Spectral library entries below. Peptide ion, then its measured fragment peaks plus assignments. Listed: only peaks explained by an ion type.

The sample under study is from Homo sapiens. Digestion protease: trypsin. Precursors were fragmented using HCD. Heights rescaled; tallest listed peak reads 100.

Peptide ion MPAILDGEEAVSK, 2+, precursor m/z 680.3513
[129.103,100.0] = y_1-H2O
[300.139,78.5] = b_3
[947.474,77.5] = y_9
[169.098,45.7] = int PA
[834.389,45.2] = y_8
[282.183,43.3] = int PAI
[104.054,40.2] = M immonium
[719.360,32.3] = y_7
[1060.559,28.6] = y_10
[614.828,27.8] = y_12++
[234.146,25.8] = y_2
[1131.589,24.4] = y_11
[229.102,22.5] = b_2
[385.229,21.3] = a_4
[413.223,20.3] = b_4
[141.103,18.9] = int PA-CO
[102.056,17.9] = E immonium
[147.114,16.9] = y_1
[201.107,13.4] = a_2
[404.253,13.0] = y_4
[395.267,11.6] = int PAIL
[333.215,10.4] = y_3
[1228.646,10.4] = y_12
[130.088,10.1] = y_1-NH3
[510.296,9.1] = int PAILD
[533.297,9.0] = y_5
Posterior probability: 99%